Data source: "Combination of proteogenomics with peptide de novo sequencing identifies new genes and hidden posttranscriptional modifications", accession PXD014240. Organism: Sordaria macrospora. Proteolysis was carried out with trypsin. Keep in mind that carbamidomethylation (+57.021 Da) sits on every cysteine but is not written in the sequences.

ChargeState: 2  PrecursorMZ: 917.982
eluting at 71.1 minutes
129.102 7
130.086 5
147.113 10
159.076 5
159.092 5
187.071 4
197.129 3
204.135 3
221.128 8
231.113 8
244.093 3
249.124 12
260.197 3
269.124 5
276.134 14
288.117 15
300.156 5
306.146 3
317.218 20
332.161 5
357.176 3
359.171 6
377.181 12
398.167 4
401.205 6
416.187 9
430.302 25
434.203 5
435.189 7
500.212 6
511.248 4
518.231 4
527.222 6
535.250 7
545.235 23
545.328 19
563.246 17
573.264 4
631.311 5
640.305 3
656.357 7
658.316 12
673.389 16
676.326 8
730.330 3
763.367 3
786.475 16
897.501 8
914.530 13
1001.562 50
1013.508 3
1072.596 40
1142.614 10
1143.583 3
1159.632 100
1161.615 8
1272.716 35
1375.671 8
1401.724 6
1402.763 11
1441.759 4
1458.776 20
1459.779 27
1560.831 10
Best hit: GAFTGEISASQLQDLGIK 99%
Monoisotopic mass: 1833.9472 Da
Cleavages seen: 15 of 17
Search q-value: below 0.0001
Protein match: Triosephosphate isomerase (SMACR_02004, A0A8S8ZJU5)
Position in protein: 72-89
Observed mass: 1833.949 Da
Cleavage: one end was not made by the enzyme
Residues whose order the peaks leave open: G1-F3
What each peak is: 129.102 (y1-18); 130.086 (y1-17); 147.113 (y1); 159.076 (int TG); 187.071 (int GE); 221.128 (int FT-28); 231.113 (int FT-18); 244.093 (int QD); 249.124 (int FT); 260.197 (y2); 276.134 (b3); 288.117 (int TGE); 300.156 (int GEI); 306.146 (int FTG); 317.218 (y3); 357.176 (int LQD); 359.171 (b4-18); 377.181 (b4); 401.205 (int TGEI); 430.302 (y4); 434.203 (b5); 435.189 (int FTGE); 535.250 (a6); 545.235 (b6-18); 545.328 (y5); 563.246 (b6); 656.357 (y6-17); 658.316 (b7-18); 673.389 (y6); 676.326 (b7); 763.367 (b8); 786.475 (y7); 897.501 (y8-17); 914.530 (y8); 1001.562 (y9); 1072.596 (y10); 1142.614 (y11-17); 1159.632 (y11); 1272.716 (y12); 1441.759 (y14-17); 1458.776 (y14); 1459.779 (y14+i)